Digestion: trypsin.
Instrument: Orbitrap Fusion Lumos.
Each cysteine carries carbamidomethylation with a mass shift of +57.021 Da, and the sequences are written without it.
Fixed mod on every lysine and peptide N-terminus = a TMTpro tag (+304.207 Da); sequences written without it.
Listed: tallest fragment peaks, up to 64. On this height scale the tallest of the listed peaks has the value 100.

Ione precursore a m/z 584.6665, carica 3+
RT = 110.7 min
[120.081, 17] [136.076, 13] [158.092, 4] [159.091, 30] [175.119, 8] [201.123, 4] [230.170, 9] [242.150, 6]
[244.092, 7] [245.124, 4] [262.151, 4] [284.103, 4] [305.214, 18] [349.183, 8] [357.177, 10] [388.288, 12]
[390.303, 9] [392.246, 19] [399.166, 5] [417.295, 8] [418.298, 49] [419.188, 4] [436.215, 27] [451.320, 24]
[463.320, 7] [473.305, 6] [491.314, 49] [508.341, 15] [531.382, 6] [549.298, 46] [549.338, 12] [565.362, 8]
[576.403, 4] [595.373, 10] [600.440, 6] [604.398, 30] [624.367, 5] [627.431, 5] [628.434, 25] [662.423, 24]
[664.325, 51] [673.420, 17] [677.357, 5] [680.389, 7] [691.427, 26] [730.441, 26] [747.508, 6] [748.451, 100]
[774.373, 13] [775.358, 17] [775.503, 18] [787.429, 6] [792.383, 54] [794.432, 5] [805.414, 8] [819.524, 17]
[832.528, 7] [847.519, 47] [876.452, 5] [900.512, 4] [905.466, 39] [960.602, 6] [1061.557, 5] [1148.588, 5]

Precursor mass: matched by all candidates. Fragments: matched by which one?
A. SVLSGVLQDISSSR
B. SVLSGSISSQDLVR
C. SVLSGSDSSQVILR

Answer: A
Ion types: b and y; matched: 17 for A, 8 for B and 8 for C.

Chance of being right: 99%
Identified fragments: 158.092: y1-NH3, 175.119: y1, 201.123: internal-LS, 242.150: internal-LQ, 244.092: internal-QD, 245.124: y2-NH3, 262.151: y2, 305.214: whole tag, 349.183: y3, 357.177: internal-LQD, 392.246: b1, 419.188: y4-NH3, 436.215: y4, 463.320: a2, 473.305: b2-H2O, 491.314: b2, 549.298: y5, 576.403: a3, 604.398: b3, 664.325: y6, 673.420: b4-H2O, 691.427: b4, 730.441: b5-H2O, 748.451: b5, 774.373: y7-H2O, 775.358: y7-NH3, 792.383: y7, 819.524: a6, 847.519: b6, 905.466: y8, 960.602: b7, 1061.557: y10, 1148.588: y11